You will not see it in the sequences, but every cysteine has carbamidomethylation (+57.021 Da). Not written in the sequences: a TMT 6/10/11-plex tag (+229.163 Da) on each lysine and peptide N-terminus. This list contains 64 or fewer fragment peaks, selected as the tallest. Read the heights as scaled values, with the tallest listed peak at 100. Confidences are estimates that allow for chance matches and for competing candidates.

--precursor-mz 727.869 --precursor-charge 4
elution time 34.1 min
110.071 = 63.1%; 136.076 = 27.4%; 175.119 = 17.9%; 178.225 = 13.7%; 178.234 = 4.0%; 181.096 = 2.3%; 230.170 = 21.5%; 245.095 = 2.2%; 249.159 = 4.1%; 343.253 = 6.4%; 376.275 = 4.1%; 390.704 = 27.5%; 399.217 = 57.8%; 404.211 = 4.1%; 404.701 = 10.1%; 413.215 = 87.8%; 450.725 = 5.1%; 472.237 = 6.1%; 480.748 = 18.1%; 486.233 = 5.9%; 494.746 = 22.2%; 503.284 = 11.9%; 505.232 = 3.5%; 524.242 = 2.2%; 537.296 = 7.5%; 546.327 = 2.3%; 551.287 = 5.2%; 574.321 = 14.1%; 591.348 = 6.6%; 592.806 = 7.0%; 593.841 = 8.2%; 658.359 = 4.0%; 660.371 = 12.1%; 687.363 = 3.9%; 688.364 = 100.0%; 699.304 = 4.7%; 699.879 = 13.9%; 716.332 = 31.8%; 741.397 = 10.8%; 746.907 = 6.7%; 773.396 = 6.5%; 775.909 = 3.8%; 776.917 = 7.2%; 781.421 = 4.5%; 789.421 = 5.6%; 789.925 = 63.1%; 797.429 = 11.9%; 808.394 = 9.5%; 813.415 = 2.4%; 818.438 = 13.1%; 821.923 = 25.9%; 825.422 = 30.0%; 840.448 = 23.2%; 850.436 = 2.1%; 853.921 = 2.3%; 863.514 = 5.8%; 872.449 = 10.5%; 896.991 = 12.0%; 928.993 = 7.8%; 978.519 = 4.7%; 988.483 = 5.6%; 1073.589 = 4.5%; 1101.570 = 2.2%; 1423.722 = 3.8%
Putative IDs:
1) ICANHYITPM(ox)M(ox)ELKPNAGSDR [very high]
Modifications: oxidation on M10 and oxidation on M11; Intensity explained: 61%; Backbone bonds with an ion: 14 of 20; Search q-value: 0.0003; Protein match: RAN binding protein 1 (Ranbp1, D4A2G9); Location: 114-134; Precursor neutral mass: 2907.447 Da; Residues the ladder does not order: P9-M11, P15-N16, A17-D20
Peaks accounted for:
110.071,H immonium
136.076,Y immonium
175.119,y1
230.170,whole tag
245.095,internal PM(ox)
343.253,b1
404.211,b5-H2O++
404.701,b5-NH3++
413.215,b5++
486.233,b6-NH3++
494.746,b6++
503.284,b2
505.232,y5
537.296,y8++
546.327,a3
551.287,b7++
574.321,b3
592.806,b8-H2O++
593.841,y9++
658.359,y10++
660.371,a4
688.364,b4
699.304,y7-NH3
716.332,y7
797.429,a5
808.394,b5-NH3
821.923,y13-CH4SO++
825.422,b5
853.921,y13++
988.483,b6
1073.589,y8
1101.570,b7

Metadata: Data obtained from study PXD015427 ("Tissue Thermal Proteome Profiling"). Material from Rattus norvegicus was analysed. Proteins were proteolysed with trypsin. Spectra were acquired by HCD fragmentation; the instrument was Q Exactive.